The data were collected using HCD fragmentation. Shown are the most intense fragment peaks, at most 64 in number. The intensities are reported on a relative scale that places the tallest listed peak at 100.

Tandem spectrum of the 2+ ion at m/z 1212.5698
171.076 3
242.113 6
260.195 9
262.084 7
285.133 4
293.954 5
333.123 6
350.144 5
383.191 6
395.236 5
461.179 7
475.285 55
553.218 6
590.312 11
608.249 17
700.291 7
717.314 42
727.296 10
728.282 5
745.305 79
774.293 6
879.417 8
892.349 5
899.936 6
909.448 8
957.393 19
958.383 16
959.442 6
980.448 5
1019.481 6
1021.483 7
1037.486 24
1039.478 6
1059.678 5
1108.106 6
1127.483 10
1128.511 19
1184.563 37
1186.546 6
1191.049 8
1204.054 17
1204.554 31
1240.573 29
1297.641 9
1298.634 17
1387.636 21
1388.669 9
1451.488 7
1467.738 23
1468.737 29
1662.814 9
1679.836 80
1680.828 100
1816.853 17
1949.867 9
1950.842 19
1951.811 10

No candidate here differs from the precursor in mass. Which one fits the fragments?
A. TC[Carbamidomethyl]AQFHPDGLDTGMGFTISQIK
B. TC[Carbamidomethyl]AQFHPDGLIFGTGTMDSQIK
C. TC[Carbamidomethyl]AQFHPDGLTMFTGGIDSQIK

Chosen: B (TC[Carbamidomethyl]AQFHPDGLIFGTGTMDSQIK).

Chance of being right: 0.99
Peaks accounted for: 260.195 = y2, 475.285 = y4, 590.312 = y5, 879.417 = y8, 1037.486 = y10, 1184.563 = y11, 1297.641 = y12, 1467.738 = y14, 1679.836 = y16, 262.084 = b2, 333.123 = b3, 461.179 = b4, 608.249 = b5, 745.305 = b6, 957.393 = b8, 1127.483 = b10, 1240.573 = b11, 1387.636 = b12, 1949.867 = b18, 1019.481 = y10-H2O, 1662.814 = y16-NH3, 899.936 = y17-H2O^2, 727.296 = b6-H2O, 728.282 = b6-NH3, 717.314 = a6, 1204.054 = p-NH3^2, 285.133 = internal FH, 350.144 = internal HPD, 383.191 = internal PDGL, 1204.554 = p-NH3^2 13C, 1468.737 = y14 13C, 1680.828 = y16 13C